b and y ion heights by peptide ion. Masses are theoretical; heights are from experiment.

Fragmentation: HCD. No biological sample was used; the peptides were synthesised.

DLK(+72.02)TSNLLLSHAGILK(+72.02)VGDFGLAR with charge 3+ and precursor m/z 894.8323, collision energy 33
175.119   221 = y1
229.118   227 = b2
246.156   46 = y2
416.262   131 = y4
429.234   899 = b3
517.785   38 = y9^2
530.282   106 = b4
563.330   1000 = y5
574.327   33 = y10^2
579.324   140 = b10^2
678.357   115 = y6
731.357   21 = b6
735.378   958 = y7
763.428   204 = y14^2
806.944   168 = y15^2
834.447   875 = y8
844.441   121 = b7
863.486   139 = y16^2
920.028   177 = y17^2
976.570   129 = y18^2
1033.591   169 = y19^2
1034.563   698 = y9
1077.108   361 = y20^2
1127.631   697 = y21^2
1147.647   608 = y10
1219.171   72 = b22^2
1227.689   174 = y22^2
1260.731   113 = y11
1317.753   827 = y12
1365.737   33 = b12
1388.790   637 = y13
1422.759   72 = b13
1525.849   301 = y14
1535.843   62 = b14
1612.881   455 = y15
1648.927   54 = b15
1725.965   182 = y16
1839.049   30 = y17

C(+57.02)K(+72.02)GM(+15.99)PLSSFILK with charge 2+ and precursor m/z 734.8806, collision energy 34
147.113   564 = y1
260.197   494 = y2
373.281   172 = y3
418.175   1000 = b3
520.349   361 = y4
1108.607   932 = y10

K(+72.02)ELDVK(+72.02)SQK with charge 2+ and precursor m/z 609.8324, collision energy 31
147.113   1000 = y1
275.171   71 = y2
329.176   380 = b5^2
330.166   421 = b2
362.203   255 = y3
443.250   269 = b3
509.774   52 = y8^2
536.780   73 = b8^2
558.277   14 = b4
562.320   146 = y4
657.345   75 = b5
661.388   211 = y5
776.415   250 = y6
889.499   456 = y7
944.494   13 = b7
1018.542   59 = y8

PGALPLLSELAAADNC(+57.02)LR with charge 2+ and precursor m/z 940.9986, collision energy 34
155.081   167 = b2
175.119   136 = y1
226.119   951 = b3
288.203   18 = y2
339.203   290 = b4
436.255   110 = b5
448.234   17 = y3
549.340   105 = b6
562.277   273 = y4
662.424   53 = b7
677.304   60 = y5
748.341   109 = y6
749.456   12 = b8
771.901   29 = y14^2
819.378   200 = y7
878.498   21 = b9
890.415   282 = y8
991.582   13 = b10
1003.499   207 = y9
1132.542   168 = y10
1219.574   595 = y11
1332.658   288 = y12
1445.742   108 = y13
1542.794   1000 = y14
1655.879   18 = y15
1783.937   12 = y17

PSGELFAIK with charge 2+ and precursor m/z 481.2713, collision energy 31
147.113   698 = y1
185.092   396 = b2
242.114   116 = b3
260.197   105 = y2
296.197   9 = y5^2
331.234   179 = y3
371.156   99 = b4
432.745   36 = y8^2
478.302   131 = y4
484.240   95 = b5
591.386   230 = y5
631.309   64 = b6
702.346   247 = b7
720.429   37 = y6
777.451   353 = y7
864.483   1000 = y8

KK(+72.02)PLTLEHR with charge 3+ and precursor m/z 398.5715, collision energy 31
156.593   168 = y2^2
175.119   627 = y1
213.639   70 = b3^2
277.656   138 = y4^2
312.178   1000 = y2
320.705   35 = b5^2
328.180   90 = y5^2
329.218   129 = b2
426.271   139 = b3
433.248   70 = y7^2
441.220   649 = y3
539.355   262 = b4
554.305   660 = y4
640.403   164 = b5
655.352   283 = y5
753.487   43 = b6
768.436   22 = y6
865.489   8 = y7
882.529   45 = b7

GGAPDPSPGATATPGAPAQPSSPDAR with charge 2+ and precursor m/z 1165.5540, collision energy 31
175.119   122 = y1
246.156   816 = y2
283.140   78 = b4
398.167   72 = b5
458.236   304 = y4
495.220   54 = b6
545.268   69 = y5
582.252   94 = b7
729.353   505 = y7
807.363   124 = b10
857.411   130 = y8
874.932   133 = y19^2
908.411   34 = b11
966.974   126 = y21^2
1025.501   991 = y10
1073.014   319 = y23^2
1080.496   172 = b13
1096.538   261 = y11
1250.612   1000 = y13
1305.607   150 = b16
1594.782   92 = y17
1748.856   314 = y19

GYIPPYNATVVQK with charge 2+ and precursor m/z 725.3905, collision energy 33
147.113   229 = y1
221.092   231 = b2
275.171   99 = y2
334.176   38 = b3
374.240   49 = y3
431.229   24 = b4
473.308   35 = y4
510.280   171 = y9^2
558.806   1000 = y10^2
574.356   19 = y5
645.393   30 = y6
759.436   82 = y7
922.499   59 = y8
1019.552   225 = y9
1116.605   591 = y10

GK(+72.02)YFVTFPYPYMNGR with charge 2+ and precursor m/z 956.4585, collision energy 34
175.119   860 = y1
258.145   1000 = b2
346.183   61 = y3
421.208   489 = b3
737.340   180 = y6
997.456   904 = y8
1144.524   248 = y9
1245.572   375 = y10
1344.641   142 = y11

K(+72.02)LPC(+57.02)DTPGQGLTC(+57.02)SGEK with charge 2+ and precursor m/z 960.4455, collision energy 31
147.113   1000 = y1
276.155   167 = y2
314.207   697 = b2
333.177   90 = y3
411.260   117 = b3
420.209   657 = y4
851.393   37 = y8
1036.473   53 = y10

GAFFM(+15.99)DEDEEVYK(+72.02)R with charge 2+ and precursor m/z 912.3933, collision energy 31
129.066   20 = b2
175.119   1000 = y1
276.134   359 = b3
375.235   156 = y2
538.298   124 = y3
570.238   33 = b5
637.367   223 = y4
766.409   362 = y5
848.364   299 = y12^2
895.452   155 = y6
1010.479   357 = y7
1058.377   22 = b9
1139.521   109 = y8
1254.548   559 = y9
1401.584   68 = y10

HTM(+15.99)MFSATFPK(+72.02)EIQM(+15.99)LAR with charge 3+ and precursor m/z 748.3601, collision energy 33
175.119   1000 = y1
239.114   78 = b2
359.240   82 = y3
376.149   80 = b6^2
517.190   76 = b4
587.318   667 = y9^2
634.334   157 = y5
664.258   190 = b5
747.418   257 = y6
751.290   96 = b6
822.327   101 = b7
876.461   397 = y7
923.375   132 = b8
1076.577   102 = y8
1173.630   466 = y9

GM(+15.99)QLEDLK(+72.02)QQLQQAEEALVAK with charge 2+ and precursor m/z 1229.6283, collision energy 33
147.113   418 = y1
205.064   311 = b2
218.150   532 = y2
317.218   489 = y3
333.123   1000 = b3
430.302   262 = y4
446.207   491 = b4
501.340   273 = y5
575.249   222 = b5
759.425   331 = y7
830.462   463 = y8
958.520   284 = y9
1003.477   241 = b8
1086.579   319 = y10
1131.535   199 = b9
1199.663   412 = y11
1259.594   233 = b10
1327.722   437 = y12
1455.780   434 = y13
1655.896   431 = y14